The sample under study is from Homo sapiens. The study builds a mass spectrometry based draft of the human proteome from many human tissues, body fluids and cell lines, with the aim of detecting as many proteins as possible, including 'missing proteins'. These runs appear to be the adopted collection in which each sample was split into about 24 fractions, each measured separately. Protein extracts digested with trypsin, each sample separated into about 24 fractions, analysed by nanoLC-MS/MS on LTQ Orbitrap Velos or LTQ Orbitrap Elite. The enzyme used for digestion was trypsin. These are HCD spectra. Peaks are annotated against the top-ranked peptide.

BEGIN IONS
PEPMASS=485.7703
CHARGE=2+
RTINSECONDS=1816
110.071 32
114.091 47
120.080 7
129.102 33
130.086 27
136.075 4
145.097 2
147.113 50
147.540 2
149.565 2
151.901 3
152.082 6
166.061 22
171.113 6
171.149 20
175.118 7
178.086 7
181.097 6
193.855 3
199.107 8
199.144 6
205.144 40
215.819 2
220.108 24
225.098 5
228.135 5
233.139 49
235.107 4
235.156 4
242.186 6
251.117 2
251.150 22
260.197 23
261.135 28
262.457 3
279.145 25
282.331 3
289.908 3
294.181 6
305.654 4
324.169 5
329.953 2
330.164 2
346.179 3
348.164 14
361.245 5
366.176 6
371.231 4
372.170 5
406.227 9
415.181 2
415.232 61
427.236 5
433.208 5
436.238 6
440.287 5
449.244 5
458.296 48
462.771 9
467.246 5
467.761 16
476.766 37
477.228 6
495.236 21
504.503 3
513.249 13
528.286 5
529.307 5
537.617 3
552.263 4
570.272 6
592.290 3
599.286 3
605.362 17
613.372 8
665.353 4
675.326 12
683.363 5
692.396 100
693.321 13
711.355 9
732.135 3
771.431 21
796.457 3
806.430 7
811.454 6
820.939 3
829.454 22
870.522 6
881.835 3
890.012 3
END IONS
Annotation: 692.40 is y6, 415.23 is y7^2, 147.11 is y1, 458.30 is y4, 114.09 is a1, 476.77 is p-18^2, 129.10 is y1-18, 110.07 is H immonium, 261.14 is b2-18, 130.09 is y1-17, 279.15 is b2, 260.20 is y2, 251.15 is a2, 829.45 is y7, 495.24 is b4-18, 605.36 is y5, 348.16 is b3-18, 513.25 is b4, 406.23 is y7-18^2, 711.36 is b6, 199.11 is internal PT, 120.08 is F immonium, 806.43 is b7-18, 181.10 is internal PT-18, 366.18 is b3, 294.18 is y5-18^2, 171.11 is internal PT-28, 242.19 is y2-18, 811.45 is y7-18, 440.29 is y4-18, 225.10 is internal HS, 433.21 is internal SFPT, 361.25 is y3, 235.11 is internal SF, 305.65 is b5^2, 592.29 is b5-18, 346.18 is internal FPT
Proposed peptide: (ac)-VHSFPTLK
Reliability: 99%
Also possible: nothing close
Mods: acetylation on the N-terminus
Molecular formula: C46H71N11O12
Theoretical neutral mass: 969.5284 Da
Share of listed intensity explained: 64%
Protein: Protein disulfide-isomerase (P4HB, P07237)
Protein positions: 437-444
Species: Homo sapiens
Order not fixed by the main ion series: none